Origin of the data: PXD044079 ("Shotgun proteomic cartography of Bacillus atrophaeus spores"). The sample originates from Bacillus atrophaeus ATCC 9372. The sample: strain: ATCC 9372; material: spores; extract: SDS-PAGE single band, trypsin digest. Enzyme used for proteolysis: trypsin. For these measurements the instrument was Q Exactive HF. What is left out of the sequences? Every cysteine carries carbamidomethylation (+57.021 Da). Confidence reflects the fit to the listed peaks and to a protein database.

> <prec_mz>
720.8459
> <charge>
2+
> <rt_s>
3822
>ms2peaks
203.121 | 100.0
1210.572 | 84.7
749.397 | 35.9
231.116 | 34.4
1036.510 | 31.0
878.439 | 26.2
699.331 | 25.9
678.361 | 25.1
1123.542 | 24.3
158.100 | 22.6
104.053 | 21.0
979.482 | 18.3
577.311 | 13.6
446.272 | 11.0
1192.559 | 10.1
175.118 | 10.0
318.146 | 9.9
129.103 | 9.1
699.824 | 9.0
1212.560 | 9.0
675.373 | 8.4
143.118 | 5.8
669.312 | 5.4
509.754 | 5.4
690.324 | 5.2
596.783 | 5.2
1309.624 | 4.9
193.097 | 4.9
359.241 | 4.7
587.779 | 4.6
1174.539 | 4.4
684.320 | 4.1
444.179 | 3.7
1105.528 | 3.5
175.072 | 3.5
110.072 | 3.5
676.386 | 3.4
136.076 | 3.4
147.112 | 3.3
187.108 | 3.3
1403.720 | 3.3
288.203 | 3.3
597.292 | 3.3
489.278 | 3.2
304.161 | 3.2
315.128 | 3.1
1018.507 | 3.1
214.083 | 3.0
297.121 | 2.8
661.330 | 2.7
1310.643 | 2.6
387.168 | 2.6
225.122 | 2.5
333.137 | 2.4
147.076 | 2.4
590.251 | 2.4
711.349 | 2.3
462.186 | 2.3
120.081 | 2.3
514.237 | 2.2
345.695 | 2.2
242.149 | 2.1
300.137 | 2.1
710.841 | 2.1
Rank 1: MVSSGTEATMSALR 99%
PTMs: none | Elemental formula: C57H101N17O22S2 | Precursor error: +1.7 ppm | Share of listed intensity explained: 73% | Bond coverage: 12 of 13 | Neutral mass: 1439.677 Da | Order not fixed by the main ion series: M1-V2
Marked peaks:
- Imm-M, 104.05
- int. SS-CO, 147.08
- int. SS, 175.07
- y1, 175.12
- int. VS, 187.11
- a2, 203.12
- b2, 231.12
- y2, 288.20
- b3-H2O, 300.14
- b3, 318.15
- int. SSGT, 333.14
- y3, 359.24
- b4-H2O, 387.17
- y4, 446.27
- y10-H2O^2, 509.75
- y5, 577.31
- y12-H2O^2, 596.78
- y6-NH3, 661.33
- y6, 678.36
- y7, 749.40
- y8, 878.44
- y9, 979.48
- y10-H2O, 1018.51
- y10, 1036.51
- y11-H2O, 1105.53
- y11, 1123.54
- y12-H2O, 1192.56
- y12, 1210.57